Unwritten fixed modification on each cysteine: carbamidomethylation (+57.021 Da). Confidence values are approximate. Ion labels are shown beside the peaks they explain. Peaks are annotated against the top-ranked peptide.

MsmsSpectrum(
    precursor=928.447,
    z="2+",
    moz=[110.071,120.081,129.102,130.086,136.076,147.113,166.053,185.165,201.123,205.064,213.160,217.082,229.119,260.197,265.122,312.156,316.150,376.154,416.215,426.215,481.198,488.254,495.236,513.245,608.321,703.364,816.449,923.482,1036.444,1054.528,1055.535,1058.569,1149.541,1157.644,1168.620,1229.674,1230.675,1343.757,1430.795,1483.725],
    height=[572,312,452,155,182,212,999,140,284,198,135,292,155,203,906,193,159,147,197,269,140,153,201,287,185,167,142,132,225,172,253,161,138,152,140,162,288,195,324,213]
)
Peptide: no confident match

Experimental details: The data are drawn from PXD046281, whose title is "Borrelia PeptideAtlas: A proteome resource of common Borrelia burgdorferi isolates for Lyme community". Sample origin: Borreliella burgdorferi.